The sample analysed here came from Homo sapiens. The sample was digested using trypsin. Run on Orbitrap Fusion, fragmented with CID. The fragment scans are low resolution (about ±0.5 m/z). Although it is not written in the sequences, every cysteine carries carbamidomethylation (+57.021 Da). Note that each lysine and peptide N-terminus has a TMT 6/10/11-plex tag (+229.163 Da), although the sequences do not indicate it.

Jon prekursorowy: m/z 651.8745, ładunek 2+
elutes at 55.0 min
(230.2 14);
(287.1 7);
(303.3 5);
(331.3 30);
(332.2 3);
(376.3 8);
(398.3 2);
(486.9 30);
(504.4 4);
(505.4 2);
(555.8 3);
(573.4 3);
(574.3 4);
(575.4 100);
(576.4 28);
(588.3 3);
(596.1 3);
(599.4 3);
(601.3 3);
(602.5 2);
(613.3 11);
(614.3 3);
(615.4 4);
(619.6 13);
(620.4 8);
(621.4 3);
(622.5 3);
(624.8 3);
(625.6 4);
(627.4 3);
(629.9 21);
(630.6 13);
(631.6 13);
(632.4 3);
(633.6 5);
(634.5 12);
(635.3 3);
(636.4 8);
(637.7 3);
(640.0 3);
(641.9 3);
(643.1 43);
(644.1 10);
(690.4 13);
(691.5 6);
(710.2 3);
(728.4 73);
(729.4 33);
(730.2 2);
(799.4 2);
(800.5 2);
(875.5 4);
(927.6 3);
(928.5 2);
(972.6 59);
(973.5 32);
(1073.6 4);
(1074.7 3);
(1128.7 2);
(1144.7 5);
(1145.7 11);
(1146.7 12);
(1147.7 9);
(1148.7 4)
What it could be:
#1 TPGQN[Deamidated]AQK (high)
Modified residues: deamidation on N5
Formula: C50[13C]8H97N13[15N]2O18
Cleavages seen: 6 of 7
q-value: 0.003
Protein's organism: Homo sapiens
Measured neutral mass: 1301.734 Da
Order not shown by the fragments: G3-Q4
Peak assignments: 376.3 [y1], 504.4 [y2], 575.4 [y3], 690.4 [y4], 875.5 [y6], 972.6 [y7], 486.9 [y7²⁺], 331.3 [b1], 613.3 [b4], 728.4 [b5], 799.4 [b6], 927.6 [b7], 303.3 [a1], 643.1 [precursor-H2O²⁺], 576.4 [y3 13C], 614.3 [b4 13C], 691.5 [y4 13C], 729.4 [b5 13C], 928.5 [b7 13C], 973.5 [y7 13C]